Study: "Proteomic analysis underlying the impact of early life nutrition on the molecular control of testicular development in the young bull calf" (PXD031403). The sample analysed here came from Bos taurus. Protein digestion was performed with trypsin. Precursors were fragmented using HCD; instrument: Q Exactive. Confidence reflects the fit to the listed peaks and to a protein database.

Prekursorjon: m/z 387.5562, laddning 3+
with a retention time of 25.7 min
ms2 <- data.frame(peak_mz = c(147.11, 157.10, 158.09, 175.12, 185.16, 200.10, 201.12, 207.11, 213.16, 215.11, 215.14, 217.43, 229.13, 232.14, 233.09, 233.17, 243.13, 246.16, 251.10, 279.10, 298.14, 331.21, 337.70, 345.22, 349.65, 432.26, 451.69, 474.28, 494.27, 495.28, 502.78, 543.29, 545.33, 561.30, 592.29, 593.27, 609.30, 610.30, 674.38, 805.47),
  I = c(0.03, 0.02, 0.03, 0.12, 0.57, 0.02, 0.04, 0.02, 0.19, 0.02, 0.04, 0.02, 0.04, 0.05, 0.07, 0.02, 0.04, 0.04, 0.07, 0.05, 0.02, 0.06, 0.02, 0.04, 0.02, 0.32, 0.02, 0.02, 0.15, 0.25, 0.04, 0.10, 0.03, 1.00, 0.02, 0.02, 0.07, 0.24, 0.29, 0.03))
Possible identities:
* GVAQGLHTLHK (0.55)
* LVMRTQGSLR (0.10)
The fragments do not clearly separate these candidates.
Peak assignments under the best match: 147.11 -> y1, 157.10 -> b2, 494.27 -> y9-NH3(2+), 502.78 -> y9(2+), 805.47 -> y7